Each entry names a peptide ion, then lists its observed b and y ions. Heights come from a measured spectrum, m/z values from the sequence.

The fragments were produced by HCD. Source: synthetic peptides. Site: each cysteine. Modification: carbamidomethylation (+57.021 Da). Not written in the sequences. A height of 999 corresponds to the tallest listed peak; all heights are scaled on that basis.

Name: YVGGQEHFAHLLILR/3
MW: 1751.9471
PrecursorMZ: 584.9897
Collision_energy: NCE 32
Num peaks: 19
175.119 50 y1
263.139 100 b2
288.203 30 y2
382.761 20 y6++
401.287 40 y3
514.371 80 y4
560.343 120 y9++
563.757 10 b10++
624.864 40 y10++
627.455 70 y5
688.893 10 y11++
717.404 60 y12++
745.915 999 y13++
764.514 90 y6
795.449 170 y14++
835.551 140 y7
982.620 130 y8
1119.679 50 y9
1248.721 10 y10

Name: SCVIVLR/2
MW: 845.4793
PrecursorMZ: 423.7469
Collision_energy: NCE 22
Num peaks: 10
175.119 40 y1
248.070 649 b2
288.203 60 y2
347.138 210 b3
380.231 120 y6++
387.271 220 y3
460.222 40 b4
500.355 709 y4
559.291 20 b5
599.424 999 y5

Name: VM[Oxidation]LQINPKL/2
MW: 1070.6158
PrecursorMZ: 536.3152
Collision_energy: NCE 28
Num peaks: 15
247.111 549 b2
260.197 70 y2
357.250 340 y3
360.195 120 b3
413.263 10 y7++
470.768 10 b8++
471.293 200 y4
486.781 170 y8++
488.254 120 b4
584.377 170 y5
601.338 80 b5
712.435 260 y6
715.381 90 b6
825.519 999 y7
972.555 140 y8

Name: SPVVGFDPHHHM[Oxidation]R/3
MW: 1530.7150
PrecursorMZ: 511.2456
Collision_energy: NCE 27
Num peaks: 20
175.119 10 y1
185.092 140 b2
284.160 250 b3
298.640 20 y4++
322.154 10 y2
367.169 50 y5++
383.229 110 b4
415.696 999 y6++
440.250 30 b5
459.213 40 y3
473.209 20 y7++
546.743 50 y8++
575.254 599 y9++
587.319 10 b6
596.272 100 y4
624.788 619 y10++
674.322 300 y11++
702.346 140 b7
722.849 20 y12++
830.384 40 y6

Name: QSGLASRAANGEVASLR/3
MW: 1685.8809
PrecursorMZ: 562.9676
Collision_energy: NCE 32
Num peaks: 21
175.119 130 y1
216.098 80 b2
273.119 30 b3
273.174 10 y5++
288.203 20 y2
375.235 130 y3
446.272 390 y4
545.341 350 y5
572.315 60 y11++
615.831 430 y12++
651.350 959 y13++
674.383 60 y6
707.892 120 y14++
731.405 180 y7
736.402 999 y15++
771.411 60 b8
779.918 420 y16++
842.448 30 b9
845.448 90 y8
916.485 30 y9
987.522 40 y10

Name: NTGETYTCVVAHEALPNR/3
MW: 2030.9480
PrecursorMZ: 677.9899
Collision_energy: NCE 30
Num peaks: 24
175.119 549 y1
216.098 799 b2
273.119 100 b3
386.215 659 y3
402.162 80 b4
418.722 170 y7++
454.241 130 y8++
499.299 210 y4
503.775 140 y9++
553.309 100 y10++
570.336 330 y5
633.325 400 y11++
683.848 999 y12++
699.378 440 y6
765.380 739 y13++
815.904 929 y14++
836.437 529 y7
880.425 300 y15++
907.474 729 y8
908.936 959 y16++
1006.543 500 y9
1105.611 170 y10
1265.642 160 y11
1366.690 100 y12

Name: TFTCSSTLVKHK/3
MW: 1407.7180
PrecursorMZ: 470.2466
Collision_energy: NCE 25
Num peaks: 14
147.113 30 y1
249.123 160 b2
284.172 50 y2
412.267 30 y3
450.269 30 y8++
511.335 40 y4
530.284 130 y9++
580.808 999 y10++
624.419 20 y5
631.814 20 b11++
654.342 100 y11++
725.467 20 y6
812.499 20 y7
899.531 80 y8

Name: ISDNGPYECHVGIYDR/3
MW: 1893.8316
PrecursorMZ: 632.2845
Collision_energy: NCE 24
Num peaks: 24
175.119 70 y1
201.123 240 b2
290.146 10 y2
316.150 70 b3
430.193 50 b4
430.225 10 y7++
453.209 60 y3
487.215 30 b5
510.240 80 y8++
566.293 20 y4
574.761 70 y9++
587.235 20 b10++
623.315 250 y5
636.769 10 b11++
656.293 30 y10++
704.819 360 y11++
722.383 60 y6
733.330 430 y12++
790.352 280 y13++
847.865 619 y14++
859.442 30 y7
891.381 999 y15++
1019.473 40 y8
1148.515 20 y9

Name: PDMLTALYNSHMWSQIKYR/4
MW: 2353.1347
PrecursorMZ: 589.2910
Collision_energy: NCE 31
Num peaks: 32
175.119 210 y1
213.087 999 b2
338.182 180 y2
344.127 629 b3
397.730 30 y6++
416.882 90 y9+++
445.892 40 y10+++
457.212 150 b4
466.277 290 y3
483.907 60 y11+++
490.769 60 y7++
538.261 170 y12+++
556.289 170 y8++
558.259 30 b5
575.956 170 y13+++
579.361 180 y4
599.635 70 y14+++
624.819 300 y9++
629.296 260 b6
668.335 350 y10++
707.420 100 y5
725.356 529 y11++
742.380 140 b7
794.452 260 y6
806.888 829 y12++
863.430 519 y13++
898.949 470 y14++
949.473 609 y15++
980.531 340 y7
1006.015 170 y16++
1111.572 200 y8
1248.631 70 y9

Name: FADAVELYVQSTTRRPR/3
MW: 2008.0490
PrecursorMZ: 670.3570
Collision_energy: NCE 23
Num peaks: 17
175.119 20 y1
219.113 300 b2
334.140 270 b3
405.177 210 b4
437.254 10 y7++
501.284 40 y8++
504.245 120 b5
550.818 60 y9++
632.349 260 y10++
633.288 60 b6
688.891 280 y11++
746.372 20 b7
753.413 999 y12++
802.947 500 y13++
838.466 260 y14++
895.979 869 y15++
931.498 240 y16++

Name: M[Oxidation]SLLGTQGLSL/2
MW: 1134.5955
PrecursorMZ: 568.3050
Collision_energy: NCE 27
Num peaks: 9
132.102 430 y1
219.134 999 y2
235.075 110 b2
348.159 160 b3
461.243 130 b4
675.367 80 y7
747.371 90 b7
804.392 460 b8
917.476 180 b9

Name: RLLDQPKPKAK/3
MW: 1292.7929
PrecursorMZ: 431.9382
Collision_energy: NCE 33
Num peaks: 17
147.113 130 y1
218.150 160 y2
270.192 70 b2
334.726 50 y6++
346.245 50 y3
383.277 120 b3
426.259 140 b7++
443.298 529 y4
474.785 30 b8++
498.303 999 b4
538.832 50 b9++
571.393 70 y5
574.351 60 b10++
626.362 440 b5
668.445 110 y6
723.415 30 b6
851.510 160 b7

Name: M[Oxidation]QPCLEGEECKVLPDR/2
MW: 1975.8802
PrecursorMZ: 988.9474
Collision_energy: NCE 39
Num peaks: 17
175.119 959 y1
276.101 370 b2
387.199 999 y3
500.283 569 y4
599.351 240 y5
666.317 60 y11++
727.446 220 y6
832.333 80 b7
851.400 100 y14++
887.477 330 y7
1016.519 300 y8
1145.562 110 y9
1202.583 999 y10
1331.626 500 y11
1444.710 280 y12
1604.741 140 y13
1701.793 420 y14